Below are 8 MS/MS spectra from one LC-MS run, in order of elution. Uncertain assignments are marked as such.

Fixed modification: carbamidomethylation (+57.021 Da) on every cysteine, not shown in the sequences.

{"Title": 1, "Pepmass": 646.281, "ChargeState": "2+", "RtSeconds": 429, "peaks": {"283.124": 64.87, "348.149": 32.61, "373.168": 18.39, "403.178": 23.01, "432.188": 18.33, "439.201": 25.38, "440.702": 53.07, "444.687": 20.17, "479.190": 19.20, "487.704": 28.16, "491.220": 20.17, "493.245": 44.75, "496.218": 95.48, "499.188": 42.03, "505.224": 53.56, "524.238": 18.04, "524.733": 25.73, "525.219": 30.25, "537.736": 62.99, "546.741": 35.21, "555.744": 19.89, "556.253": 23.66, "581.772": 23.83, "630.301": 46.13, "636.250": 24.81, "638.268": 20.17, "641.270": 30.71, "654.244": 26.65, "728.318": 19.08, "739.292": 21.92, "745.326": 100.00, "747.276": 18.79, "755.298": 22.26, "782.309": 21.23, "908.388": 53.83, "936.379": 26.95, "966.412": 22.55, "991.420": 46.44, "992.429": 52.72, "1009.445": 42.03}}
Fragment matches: 283.124 = y2 +TY, 936.379 = y7, 493.245 = b4, 630.301 = b5 +H, 745.326 = b6 +D, 373.168 = b6^2+, 908.388 = b7 +Y, 1009.445 = b8 +T, 505.224 = b8^2+, 555.744 = b9^2+ +T, 991.420 = b8-H2O, 496.218 = b8-H2O^2+, 546.741 = b9-H2O^2+, 403.178 = int QHH, 992.429 = b8-H2O M+1
Match: NLQHHDYTTY (near certain, 99%)
Explained intensity: 52%
Neutral mass: 1290.547 Da
Termini: one end was not made by the enzyme
Order taken from the database: N1-Q3

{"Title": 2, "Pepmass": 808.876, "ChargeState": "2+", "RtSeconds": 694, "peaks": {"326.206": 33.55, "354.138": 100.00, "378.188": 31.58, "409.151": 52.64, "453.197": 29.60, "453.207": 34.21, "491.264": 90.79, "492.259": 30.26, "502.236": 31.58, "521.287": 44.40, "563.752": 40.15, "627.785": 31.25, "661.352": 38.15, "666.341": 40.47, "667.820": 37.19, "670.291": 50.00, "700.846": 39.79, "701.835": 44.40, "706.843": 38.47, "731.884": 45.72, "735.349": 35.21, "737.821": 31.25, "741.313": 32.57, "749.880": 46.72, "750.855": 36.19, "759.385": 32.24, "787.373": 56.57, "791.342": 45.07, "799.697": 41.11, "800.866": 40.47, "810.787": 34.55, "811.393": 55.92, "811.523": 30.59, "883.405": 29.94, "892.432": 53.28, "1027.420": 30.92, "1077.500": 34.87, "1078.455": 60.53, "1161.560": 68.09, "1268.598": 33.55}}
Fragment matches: 378.188 = y3 +ACK, 491.264 = y4 +L, 700.846 = y13^2+, 354.138 = b3 +SEH, 453.207 = b4 +V, 1027.420 = b10, 563.752 = b11^2+ +V
Match: SEHVSEGETAVLACK (toss-up, 45%); other (toss-up, 55%)
Neutral mass: 1615.737 Da

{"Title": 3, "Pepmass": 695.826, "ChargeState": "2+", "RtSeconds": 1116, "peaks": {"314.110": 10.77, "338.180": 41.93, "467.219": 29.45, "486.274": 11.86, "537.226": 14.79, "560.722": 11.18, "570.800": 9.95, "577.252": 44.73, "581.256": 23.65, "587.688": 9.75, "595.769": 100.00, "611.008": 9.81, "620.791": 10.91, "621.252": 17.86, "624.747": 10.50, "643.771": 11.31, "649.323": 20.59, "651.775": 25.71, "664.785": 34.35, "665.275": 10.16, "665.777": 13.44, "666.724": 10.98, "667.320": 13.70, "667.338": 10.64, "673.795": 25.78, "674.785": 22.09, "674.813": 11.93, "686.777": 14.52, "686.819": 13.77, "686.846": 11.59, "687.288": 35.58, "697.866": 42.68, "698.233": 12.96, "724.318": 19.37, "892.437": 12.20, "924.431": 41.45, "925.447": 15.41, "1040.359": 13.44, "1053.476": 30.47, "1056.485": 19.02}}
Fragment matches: 577.252 = y5, 724.318 = y6 +F, 924.431 = y8 +SL, 1053.476 = y9 +E, 595.769 = y10^2+ +H, 338.180 = b3 +SLH, 467.219 = b4 +E, 667.338 = b6 +SL, 649.323 = b6-H2O, 686.819 = parent-H2O^2+
Match: SLHESLFGEESR (very likely, 90%)
Explained intensity: 41%
Neutral mass: 1389.637 Da
Termini: one end was not made by the enzyme
Order taken from the database: S1-L2, S5-L6, G8-R12

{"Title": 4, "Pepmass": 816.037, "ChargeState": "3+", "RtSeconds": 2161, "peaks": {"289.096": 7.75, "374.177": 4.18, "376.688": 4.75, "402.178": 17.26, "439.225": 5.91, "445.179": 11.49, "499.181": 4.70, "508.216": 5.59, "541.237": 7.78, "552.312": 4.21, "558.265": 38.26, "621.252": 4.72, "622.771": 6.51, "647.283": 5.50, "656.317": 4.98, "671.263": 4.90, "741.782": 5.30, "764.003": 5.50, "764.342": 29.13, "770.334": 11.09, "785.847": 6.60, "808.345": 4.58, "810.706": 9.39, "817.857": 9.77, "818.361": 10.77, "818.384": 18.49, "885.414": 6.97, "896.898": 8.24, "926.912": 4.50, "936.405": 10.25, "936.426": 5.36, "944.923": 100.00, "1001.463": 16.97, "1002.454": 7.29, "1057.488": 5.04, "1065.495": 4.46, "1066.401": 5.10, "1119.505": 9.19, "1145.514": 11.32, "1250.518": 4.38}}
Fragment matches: 885.414 = y8, 1119.505 = y10 +SF, 944.923 = y17^2+, 1001.463 = y18^2+ +L, 1065.495 = y19^2+ +Q, 1145.514 = y20^2+ +C, 764.003 = y20^3+, 445.179 = b4, 558.265 = b5 +L, 376.688 = y7-H2O^2+, 936.426 = y17-NH3^2+, 541.237 = b5-NH3, 289.096 = int CQ, 402.178 = int CQL
Match: GVCQLPGESHYVSFDGSNHSIR (very likely, 90%)
Explained intensity: 55%
Neutral mass: 2445.089 Da
Termini: one end was not made by the enzyme
Order taken from the database: G1-V2, P6-V12, S13-F14, D15-R22

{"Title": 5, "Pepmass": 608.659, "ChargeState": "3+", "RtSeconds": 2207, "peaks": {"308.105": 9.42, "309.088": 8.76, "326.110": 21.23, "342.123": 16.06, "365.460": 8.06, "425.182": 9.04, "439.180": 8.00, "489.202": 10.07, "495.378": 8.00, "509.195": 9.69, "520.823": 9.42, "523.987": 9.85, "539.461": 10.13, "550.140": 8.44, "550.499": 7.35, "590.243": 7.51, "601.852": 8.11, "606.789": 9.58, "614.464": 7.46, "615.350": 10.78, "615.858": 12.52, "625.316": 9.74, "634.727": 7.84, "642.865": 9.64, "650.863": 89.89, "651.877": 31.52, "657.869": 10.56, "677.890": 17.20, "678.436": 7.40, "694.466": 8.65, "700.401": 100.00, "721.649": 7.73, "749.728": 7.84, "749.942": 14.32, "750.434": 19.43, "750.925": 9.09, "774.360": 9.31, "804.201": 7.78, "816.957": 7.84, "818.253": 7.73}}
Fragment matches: 326.110 = y2 +CF, 425.182 = y3 +V, 615.350 = b11^2+, 650.863 = b12^2+ +A, 700.401 = b13^2+ +V, 749.942 = b14^2+ +V, 308.105 = y2-H2O, 625.316 = int PEDLAV
Match: RKPKPPAPEDLAVVCF (likely, 80%); other (long shot, 20%)
Neutral mass: 1822.955 Da

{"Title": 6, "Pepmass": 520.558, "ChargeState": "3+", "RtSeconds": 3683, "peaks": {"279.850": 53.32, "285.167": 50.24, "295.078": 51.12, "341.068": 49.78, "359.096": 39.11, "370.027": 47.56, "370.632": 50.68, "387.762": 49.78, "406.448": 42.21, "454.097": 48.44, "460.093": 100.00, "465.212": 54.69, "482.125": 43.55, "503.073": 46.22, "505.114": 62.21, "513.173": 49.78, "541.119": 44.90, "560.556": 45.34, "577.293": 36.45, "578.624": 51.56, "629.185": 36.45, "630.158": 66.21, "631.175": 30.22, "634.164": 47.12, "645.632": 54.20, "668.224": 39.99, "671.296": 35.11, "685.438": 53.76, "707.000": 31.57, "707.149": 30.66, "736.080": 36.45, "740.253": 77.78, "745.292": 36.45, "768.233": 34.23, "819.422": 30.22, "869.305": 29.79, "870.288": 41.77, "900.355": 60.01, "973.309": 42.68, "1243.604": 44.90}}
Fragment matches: none
Match: not identified
Neutral mass: 1558.652 Da

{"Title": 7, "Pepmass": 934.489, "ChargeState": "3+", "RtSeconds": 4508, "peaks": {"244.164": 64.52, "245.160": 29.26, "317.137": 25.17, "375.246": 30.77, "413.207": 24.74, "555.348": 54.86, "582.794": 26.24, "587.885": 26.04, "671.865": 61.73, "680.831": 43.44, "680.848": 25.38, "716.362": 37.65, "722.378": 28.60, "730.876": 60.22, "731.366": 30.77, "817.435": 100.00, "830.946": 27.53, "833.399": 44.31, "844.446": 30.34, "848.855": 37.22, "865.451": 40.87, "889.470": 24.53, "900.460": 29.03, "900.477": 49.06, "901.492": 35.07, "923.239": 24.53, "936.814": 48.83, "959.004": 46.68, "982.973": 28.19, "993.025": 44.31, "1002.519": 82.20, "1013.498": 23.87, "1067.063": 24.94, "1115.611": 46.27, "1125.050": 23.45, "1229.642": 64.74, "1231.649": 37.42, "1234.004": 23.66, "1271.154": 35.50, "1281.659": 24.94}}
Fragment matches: none
Match: unidentified
Neutral mass: 2800.445 Da

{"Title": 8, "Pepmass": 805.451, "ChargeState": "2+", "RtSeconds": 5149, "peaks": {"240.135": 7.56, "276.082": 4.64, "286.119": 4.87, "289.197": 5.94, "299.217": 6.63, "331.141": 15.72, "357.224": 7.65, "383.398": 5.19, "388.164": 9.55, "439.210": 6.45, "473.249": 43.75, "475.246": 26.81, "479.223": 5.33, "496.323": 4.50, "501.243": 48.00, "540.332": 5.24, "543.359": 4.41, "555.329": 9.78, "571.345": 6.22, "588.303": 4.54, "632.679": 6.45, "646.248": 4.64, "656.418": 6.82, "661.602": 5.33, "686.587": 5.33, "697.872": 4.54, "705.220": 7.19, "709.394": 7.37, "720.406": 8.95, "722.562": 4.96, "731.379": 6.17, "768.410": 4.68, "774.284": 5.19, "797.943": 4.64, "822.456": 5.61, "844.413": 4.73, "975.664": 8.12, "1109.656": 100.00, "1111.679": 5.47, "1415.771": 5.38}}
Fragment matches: 543.359 = y5, 1109.656 = y10, 555.329 = y10^2+, 720.406 = y13^2+ +CGI, 331.141 = b3 +GLC, 388.164 = b4 +G, 501.243 = b5 +I, 473.249 = a5
Match: GLCGIPENLIAALLR (likely, 65%); other (long shot, 35%)
Neutral mass: 1608.887 Da

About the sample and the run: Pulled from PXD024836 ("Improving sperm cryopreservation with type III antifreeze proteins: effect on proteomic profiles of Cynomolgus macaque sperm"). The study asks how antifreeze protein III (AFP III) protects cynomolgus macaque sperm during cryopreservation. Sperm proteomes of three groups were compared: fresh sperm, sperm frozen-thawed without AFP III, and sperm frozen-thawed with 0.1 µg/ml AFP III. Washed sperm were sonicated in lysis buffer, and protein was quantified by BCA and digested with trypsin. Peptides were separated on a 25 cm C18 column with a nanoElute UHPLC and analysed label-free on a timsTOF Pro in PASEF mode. The sample: organism: Macaca fascicularis; material: sperm. The protease here was trypsin. Recorded on timsTOF Pro.